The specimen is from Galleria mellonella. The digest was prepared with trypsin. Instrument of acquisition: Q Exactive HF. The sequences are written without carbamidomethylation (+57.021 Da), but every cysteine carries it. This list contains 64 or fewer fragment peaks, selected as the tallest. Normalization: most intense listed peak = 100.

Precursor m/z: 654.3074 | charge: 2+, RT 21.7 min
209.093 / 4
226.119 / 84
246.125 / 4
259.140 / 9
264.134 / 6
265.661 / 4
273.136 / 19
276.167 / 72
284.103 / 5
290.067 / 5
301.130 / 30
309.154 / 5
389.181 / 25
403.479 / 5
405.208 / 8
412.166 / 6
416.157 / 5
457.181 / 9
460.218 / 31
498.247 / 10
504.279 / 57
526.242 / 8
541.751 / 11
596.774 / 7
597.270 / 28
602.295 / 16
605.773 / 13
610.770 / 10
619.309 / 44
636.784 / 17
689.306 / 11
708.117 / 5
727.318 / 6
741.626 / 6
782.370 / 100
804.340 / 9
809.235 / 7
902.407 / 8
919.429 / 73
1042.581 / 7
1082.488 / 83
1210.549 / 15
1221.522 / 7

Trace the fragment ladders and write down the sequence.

The precursor, m/z 654.3074 with charge state 2+, has neutral mass 1306.600 Da.

y ions in order from the C-terminus, measured from water plus a proton (19.018):
y2 276.167: +257.149 = maybe E + K, or R + T; order not shown
y3 405.208: +129.041 = E
y4 504.279: +99.071 = V
y5 619.309: +115.030 = D
y6 782.370: +163.061 = Y
y7 919.429: +137.059 = H
y8 1082.488: +163.059 = Y
y9 1210.549: +128.061 = Q
Remainder from the last y ion to MH+: 97.06 = P

Reading from the N-terminal end, the b series starts at a proton (1.007):
b2 226.119: +225.112 = maybe P + Q; order not shown
b3 389.181: +163.062 = Y
b4 526.242: +137.061 = H
b5 689.306: +163.064 = Y
b6 804.340: +115.034 = D

So far the sequence reads PQYHYDVE[gap 257.149], with masses in place of the unread parts.

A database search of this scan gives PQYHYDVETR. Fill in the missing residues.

257.149 = TR (calculated 257.149)
Whole peptide: calculated 1306.594 Da, measured 1306.600.

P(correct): 0.99
Fragment ions:
  209.09 b2-NH3
  226.12 b2
  259.14 y2-NH3
  273.14 internal-YH-CO
  276.17 y2
  301.13 internal-YH
  389.18 b3
  405.21 y3
  416.16 internal-HYD
  460.22 y7²⁺
  498.25 a4
  504.28 y4
  526.24 b4
  541.75 y8²⁺
  596.77 y9-H2O²⁺
  597.27 y9-NH3²⁺
  605.77 y9²⁺
  619.31 y5
  689.31 b5
  782.37 y6
  804.34 b6
  902.41 y7-NH3
  919.43 y7
  1082.49 y8
  1210.55 y9